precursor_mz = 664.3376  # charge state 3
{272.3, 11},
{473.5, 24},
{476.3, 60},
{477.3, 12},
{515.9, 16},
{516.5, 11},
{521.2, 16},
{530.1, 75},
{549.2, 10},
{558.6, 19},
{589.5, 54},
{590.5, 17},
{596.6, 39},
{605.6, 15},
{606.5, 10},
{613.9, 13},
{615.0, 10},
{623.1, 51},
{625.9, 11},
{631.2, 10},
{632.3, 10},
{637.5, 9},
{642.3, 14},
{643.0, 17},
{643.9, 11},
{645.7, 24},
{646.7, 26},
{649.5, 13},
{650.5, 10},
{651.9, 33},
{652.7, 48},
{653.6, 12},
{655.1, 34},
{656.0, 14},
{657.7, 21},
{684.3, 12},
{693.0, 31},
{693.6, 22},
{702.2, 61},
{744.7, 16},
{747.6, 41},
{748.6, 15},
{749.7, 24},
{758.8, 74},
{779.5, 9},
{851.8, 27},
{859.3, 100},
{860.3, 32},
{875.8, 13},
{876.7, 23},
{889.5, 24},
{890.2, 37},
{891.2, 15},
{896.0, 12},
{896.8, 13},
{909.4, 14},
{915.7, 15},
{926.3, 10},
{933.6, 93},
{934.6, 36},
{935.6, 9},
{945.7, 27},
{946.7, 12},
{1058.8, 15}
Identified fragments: y3 +WDR at 476.3, y4 +L at 589.5, y6 +SA at 747.6, y7 +E at 876.7, y8 +G at 933.6, b8 at 945.7, b8 2+ at 473.5, b9 +L at 1058.8, b9 2+ at 530.1, b10 2+ +G at 558.6, b11 2+ +E at 623.1, b13 2+ +SA at 702.2, b14 2+ +L at 758.8, b15 2+ +W at 851.8, b16 2+ +D at 909.4, y2-H2O at 272.3, b12-H2O 2+ at 657.7, b13-H2O 2+ at 693.0, b14-H2O 2+ at 749.7, y3 13C at 477.3, y4 13C at 590.5, y6 13C at 748.6, y8 13C at 934.6, b8 13C at 946.7
Likeliest peptide: LSTRPENFLGESALWDR [secure]
Elemental formula: C88H135N25O28
Error: +0.1 ppm
Explained intensity: 52%
Bond coverage: 8 of 16
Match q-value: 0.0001
From protein: threonine--tRNA ligase (SELMODRAFT_134156, D8T816)
Residues: 453-469
Protein's organism: Selaginella moellendorffii
Order not fixed by the main ion series: L1-F8, S12-A13

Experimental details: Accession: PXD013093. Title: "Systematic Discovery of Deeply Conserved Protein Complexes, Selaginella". In terms of species, the sample is from Selaginella moellendorffii. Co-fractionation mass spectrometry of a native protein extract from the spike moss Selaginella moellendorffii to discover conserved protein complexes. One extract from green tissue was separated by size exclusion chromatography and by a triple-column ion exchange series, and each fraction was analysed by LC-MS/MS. Experimental condition: run type: fraction series; material: green tissue; extract: native protein extract, size exclusion chromatography; fraction: SEC fraction 20. Digest: trypsin. Instrument used: Orbitrap Fusion Lumos. Fragments were measured at unit resolution, so match them within 0.5 m/z.